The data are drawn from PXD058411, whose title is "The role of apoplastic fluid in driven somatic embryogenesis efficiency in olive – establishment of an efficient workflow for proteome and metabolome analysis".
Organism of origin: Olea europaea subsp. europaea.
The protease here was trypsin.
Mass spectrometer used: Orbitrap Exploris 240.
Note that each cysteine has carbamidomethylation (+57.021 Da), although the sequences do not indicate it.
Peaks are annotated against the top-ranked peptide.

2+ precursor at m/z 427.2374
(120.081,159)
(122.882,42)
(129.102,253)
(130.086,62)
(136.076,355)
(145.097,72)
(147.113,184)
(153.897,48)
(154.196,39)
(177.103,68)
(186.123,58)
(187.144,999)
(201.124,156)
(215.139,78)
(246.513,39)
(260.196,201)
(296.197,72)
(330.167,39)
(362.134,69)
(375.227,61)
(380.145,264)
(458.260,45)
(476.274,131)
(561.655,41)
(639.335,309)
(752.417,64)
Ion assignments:
147.113 → y1 +K
260.196 → y2 +L
375.227 → y3 +D
476.274 → y4 +T
639.335 → y5 +Y
752.417 → y6 +L
215.139 → b2 +TL
129.102 → y1-H2O
130.086 → y1-NH3
458.260 → y4-H2O
187.144 → a2
330.167 → internal TDL
362.134 → internal YTD-H2O
380.145 → internal YTD
136.076 → Imm-Y
Assignment: TLYTDLK
P(correct): 0.99
Calculated monoisotopic mass: 852.4593 Da
Backbone bonds with an ion: 6 of 6
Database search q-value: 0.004
Termini: one end was not made by the enzyme
Residues the ladder does not order: none